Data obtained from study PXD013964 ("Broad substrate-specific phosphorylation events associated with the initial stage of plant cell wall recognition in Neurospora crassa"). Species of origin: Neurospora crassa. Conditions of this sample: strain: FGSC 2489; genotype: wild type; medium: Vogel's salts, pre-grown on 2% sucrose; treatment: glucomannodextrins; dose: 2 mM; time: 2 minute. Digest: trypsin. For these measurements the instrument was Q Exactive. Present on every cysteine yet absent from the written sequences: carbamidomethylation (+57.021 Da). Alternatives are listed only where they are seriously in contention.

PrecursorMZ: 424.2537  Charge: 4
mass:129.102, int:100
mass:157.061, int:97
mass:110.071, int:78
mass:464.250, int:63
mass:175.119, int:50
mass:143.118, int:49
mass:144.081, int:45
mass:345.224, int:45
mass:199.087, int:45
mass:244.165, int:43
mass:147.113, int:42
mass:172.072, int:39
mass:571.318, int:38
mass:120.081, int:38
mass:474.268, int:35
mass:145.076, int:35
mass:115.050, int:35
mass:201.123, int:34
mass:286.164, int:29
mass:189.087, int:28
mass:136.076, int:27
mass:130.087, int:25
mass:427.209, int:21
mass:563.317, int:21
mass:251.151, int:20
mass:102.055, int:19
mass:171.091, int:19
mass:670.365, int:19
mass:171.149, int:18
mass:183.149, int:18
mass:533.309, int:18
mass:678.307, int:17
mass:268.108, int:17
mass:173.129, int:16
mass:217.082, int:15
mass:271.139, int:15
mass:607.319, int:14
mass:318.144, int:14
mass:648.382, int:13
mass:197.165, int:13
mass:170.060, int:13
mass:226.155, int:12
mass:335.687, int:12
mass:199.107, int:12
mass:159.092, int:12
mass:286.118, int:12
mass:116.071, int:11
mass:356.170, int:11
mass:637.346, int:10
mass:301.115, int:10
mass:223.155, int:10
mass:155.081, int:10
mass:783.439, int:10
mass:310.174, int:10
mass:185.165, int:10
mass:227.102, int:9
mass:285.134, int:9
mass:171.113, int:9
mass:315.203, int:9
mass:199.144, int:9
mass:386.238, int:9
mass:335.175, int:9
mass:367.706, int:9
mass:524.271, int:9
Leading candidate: KIVLKEDPSLPEAVR
Est. probability: 0.90
Other possibilities: nothing close
Stretches of unproven order: I2-L10, A13-V14
Assignments: y1 at 175.119 | y3 at 345.224 | y4 at 474.268 | y5 at 571.318 | y5(2+) at 286.164 | y14(2+) at 783.439 | imm. E at 102.055